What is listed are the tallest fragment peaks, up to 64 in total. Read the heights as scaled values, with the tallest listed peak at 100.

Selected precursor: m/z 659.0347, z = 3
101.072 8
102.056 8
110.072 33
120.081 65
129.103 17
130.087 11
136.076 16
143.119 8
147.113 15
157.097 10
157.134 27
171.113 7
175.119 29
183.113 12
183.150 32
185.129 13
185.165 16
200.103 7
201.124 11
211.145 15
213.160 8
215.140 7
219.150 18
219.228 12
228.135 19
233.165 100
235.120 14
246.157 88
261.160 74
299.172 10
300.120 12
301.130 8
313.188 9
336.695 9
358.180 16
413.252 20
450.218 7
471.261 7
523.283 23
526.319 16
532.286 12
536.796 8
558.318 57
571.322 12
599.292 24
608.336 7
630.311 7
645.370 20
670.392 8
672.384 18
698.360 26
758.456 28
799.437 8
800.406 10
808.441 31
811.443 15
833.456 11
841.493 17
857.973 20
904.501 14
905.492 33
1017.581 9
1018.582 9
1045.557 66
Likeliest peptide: IFVGTK[GG]GIPHLVTHDAR [0.99]
Modified residues: a diglycine remnant of ubiquitin on K6
Intensity explained: 59%
Bond coverage: 9 of 16
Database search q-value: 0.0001
From protein: Small ribosomal subunit protein eS4, X isoform (RPS4X, P62701)
Observed mass: 1974.082 Da
Residues whose order the peaks leave open: I1-F2, G4-K6, G7-I8, P9-H10, T13-D15
Annotated peaks:
| m/z | ion |
|---|---|
| 110.072 | Imm-H |
| 120.081 | Imm-F |
| 129.103 | int(VG-CO) |
| 143.119 | int(GI-CO) |
| 157.097 | int(VG) |
| 171.113 | int(GI) |
| 175.119 | y1 |
| 183.113 | int(VT-H2O) |
| 183.150 | int(IP-CO) |
| 185.165 | int(LV-CO) |
| 201.124 | int(VT) |
| 211.145 | int(IP) |
| 213.160 | int(LV) |
| 233.165 | a2 |
| 235.120 | int(PH) |
| 246.157 | y2 |
| 261.160 | b2 |
| 413.252 | int(K[GG]GI) |
| 523.283 | y9^2 |
| 599.292 | y5 |
| 608.336 | y11^2 |
| 698.360 | y6 |
| 808.441 | y14^2 |
| 811.443 | y7 |
| 857.973 | y15^2 |
| 1045.557 | y9 |

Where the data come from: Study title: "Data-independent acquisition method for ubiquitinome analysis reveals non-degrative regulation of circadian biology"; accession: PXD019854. The sample derives from Homo sapiens. Recorded for this sample: strain: U2OS; material: cells; treatment: MG132 (proteasome inhibitor); dose: 10 µM; time: 4 h; medium: DMEM with 10% fetal bovine serum; extract: diGly (K-ε-GG) antibody enrichment; fraction: pool P2. The digest was prepared with trypsin. MS/MS on Q Exactive, fragmentation by HCD.